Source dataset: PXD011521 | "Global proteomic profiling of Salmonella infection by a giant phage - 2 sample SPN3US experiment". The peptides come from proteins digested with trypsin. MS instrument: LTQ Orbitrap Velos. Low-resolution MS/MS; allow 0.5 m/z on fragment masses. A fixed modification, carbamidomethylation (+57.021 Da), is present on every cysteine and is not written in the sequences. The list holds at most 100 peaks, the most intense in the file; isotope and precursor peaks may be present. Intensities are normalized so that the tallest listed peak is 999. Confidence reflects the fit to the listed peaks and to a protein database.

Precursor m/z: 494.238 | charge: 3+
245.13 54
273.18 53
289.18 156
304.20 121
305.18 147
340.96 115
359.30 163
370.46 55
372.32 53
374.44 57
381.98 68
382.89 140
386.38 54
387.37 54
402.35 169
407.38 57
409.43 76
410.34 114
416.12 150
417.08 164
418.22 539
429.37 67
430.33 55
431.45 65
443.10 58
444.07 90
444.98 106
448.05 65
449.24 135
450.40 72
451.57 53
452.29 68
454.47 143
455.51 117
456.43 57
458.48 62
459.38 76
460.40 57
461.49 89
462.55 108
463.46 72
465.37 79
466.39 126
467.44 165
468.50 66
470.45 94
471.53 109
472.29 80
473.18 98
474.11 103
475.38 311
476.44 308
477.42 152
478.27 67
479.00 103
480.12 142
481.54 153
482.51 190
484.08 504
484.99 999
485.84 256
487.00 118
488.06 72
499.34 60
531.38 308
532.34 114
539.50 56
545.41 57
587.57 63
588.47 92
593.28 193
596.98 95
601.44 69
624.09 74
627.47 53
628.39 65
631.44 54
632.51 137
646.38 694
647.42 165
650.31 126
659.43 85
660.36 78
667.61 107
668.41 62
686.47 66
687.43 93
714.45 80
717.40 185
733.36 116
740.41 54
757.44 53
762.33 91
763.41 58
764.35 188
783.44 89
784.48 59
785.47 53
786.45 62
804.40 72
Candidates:
1. H[+15.9949]YYLGNADEIAAK (prob. 70%)
Assignments:
- 646.38: y6
- 418.22: b7++
- 531.38: y5
- 593.28: b4
- 764.35: b6
- 717.40: y7
- 402.35: y4
- 647.42: y6 M+1
- 359.30: y7++
- 289.18: y3
- 480.12: b3
- 382.89: b6++
- 632.51: b11++
- 650.31: b5
- 532.34: y5 M+1
- 444.98: y9++
- 596.98: b10++